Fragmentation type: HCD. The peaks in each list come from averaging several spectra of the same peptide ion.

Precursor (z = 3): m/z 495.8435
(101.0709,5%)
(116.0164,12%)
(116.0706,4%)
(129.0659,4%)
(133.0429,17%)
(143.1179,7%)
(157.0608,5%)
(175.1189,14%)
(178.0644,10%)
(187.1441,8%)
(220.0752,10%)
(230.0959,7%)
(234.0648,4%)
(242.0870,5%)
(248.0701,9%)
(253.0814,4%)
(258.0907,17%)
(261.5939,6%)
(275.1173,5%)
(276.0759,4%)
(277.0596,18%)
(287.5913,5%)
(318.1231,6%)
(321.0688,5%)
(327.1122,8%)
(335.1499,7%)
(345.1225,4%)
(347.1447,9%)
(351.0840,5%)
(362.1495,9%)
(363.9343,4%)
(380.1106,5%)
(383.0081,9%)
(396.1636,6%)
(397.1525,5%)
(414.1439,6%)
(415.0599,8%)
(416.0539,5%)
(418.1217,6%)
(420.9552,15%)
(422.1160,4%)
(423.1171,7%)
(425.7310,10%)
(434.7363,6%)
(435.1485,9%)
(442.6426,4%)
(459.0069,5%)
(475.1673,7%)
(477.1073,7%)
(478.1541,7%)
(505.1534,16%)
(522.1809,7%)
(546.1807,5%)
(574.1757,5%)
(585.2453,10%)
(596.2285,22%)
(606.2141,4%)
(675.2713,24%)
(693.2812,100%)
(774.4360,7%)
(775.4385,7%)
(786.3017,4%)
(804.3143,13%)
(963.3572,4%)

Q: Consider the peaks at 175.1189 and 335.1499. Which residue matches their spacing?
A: The difference is 160.0310, which corresponds to cysteine (C) with carbamidomethylation, residue mass 160.0306.

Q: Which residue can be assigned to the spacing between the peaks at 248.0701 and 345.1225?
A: Observed difference: 97.0524. Matching residue: proline (P). Residue mass: 97.0528.

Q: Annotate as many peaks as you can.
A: y1 +R at 175.1189, y2 +C(+57.02) at 335.1499, y4 +TC(+57.02) at 596.2285, y5 +P at 693.2812, y5++ at 347.1447, b2 +C(+57.02)S at 248.0701, b3 +P at 345.1225, b4 +C(+57.02) at 505.1534, y2-NH3 at 318.1231, y3-NH3 at 478.1541, y5-H2O at 675.2713, y6-NH3 at 804.3143, y7-H2O at 963.3572, b3-H2O at 327.1122, a1 at 133.0429, a2 at 220.0752, internal PC(+57.02)-CO at 230.0959, internal PC(+57.02) at 258.0907, internal C(+57.02)C(+57.02) at 321.0688, internal PC(+57.02)C(+57.02) at 418.1217, internal TC(+57.02)C(+57.02) at 422.1160, internal PC(+57.02)C(+57.02)Q at 546.1807, immonium Q at 101.0709

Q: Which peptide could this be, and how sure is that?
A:
  C(+57.02)SPC(+57.02)C(+57.02)QPTC(+57.02)C(+57.02)R [confident]

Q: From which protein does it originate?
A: Keratin-associated protein 9-3 (KRTAP9-3, Q9BYQ3), residues 5 to 15 (shared; other genes: 6).

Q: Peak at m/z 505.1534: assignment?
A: Peak at m/z 505.1534, assigned b4: the first 4 residues (CSPC), charge 1+.

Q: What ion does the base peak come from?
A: The signal at m/z 693.2812 is annotated y5: the last 5 residues (PTCCR), charge 1+.

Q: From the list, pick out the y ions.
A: y1, y2, y4 and y5.